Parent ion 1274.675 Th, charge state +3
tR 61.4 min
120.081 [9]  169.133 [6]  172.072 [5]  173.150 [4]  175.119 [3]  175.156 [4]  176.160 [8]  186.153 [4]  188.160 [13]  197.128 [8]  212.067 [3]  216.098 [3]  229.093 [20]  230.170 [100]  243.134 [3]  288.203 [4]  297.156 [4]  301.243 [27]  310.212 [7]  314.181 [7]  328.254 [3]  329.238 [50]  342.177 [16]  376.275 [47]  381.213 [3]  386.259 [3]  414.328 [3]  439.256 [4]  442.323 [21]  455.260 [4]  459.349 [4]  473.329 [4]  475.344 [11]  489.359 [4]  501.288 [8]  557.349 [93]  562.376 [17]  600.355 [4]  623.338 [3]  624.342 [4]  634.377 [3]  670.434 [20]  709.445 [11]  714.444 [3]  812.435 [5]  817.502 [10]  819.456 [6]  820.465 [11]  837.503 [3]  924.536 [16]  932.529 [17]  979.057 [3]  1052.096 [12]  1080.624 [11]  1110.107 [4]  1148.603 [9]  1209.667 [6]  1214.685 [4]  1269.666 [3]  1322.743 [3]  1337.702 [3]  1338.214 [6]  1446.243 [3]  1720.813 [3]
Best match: [TMT6plex]-VIDIFDTDGNGEVDFK[TMT6plex]EFIEGVSQFSVK[TMT6plex] - 99%
Molecular formula: C166[13C]12H272N35[15N]3O54
Monoisotopic mass: 3821.0020 Da
Intensity explained: 75%
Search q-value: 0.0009
Source protein: Calcineurin subunit B type 1 (Ppp3r1, Q63810)
Precursor neutral mass: 3821.003 Da
Order not shown by the fragments: T7-D8, G9-D14, F15-F18, G21-V22
Ions assigned: 230.170 -> whole tag; 557.349 -> b3; 329.238 -> b1; 376.275 -> y1; 301.243 -> a1; 442.323 -> b2; 229.093 -> GNG internal; 670.434 -> b4; 932.529 -> b6; 562.376 -> y3; 924.536 -> y6; 1052.096 -> y14 2+; 475.344 -> y2; 709.445 -> y4; 1080.624 -> y8; 817.502 -> b5; 1148.603 -> b8; 120.081 -> imm. F; 1338.214 -> y20 2+ iso1; 1209.667 -> y9; 172.072 -> GN internal; 414.328 -> a2; 634.377 -> FK[TMT6plex]E internal; 243.134 -> IE internal; 1322.743 -> y10; 837.503 -> y5; 216.098 -> SQ internal; 1337.702 -> y20 2+

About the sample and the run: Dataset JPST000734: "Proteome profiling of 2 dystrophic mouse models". Organism(s): Mus musculus. Conditions of this sample: strain: C57BL/6 background; material: tibialis anterior muscle; health: mixed: healthy and Duchenne muscular dystrophy models; time: 16 weeks of age; multiplexed genotypes: wild type, mdx, mdx52 (3 mice each); fraction: IEF fraction 14. The proteins underwent trypsin digestion. The spectra come from Q Exactive, and fragmentation was by HCD.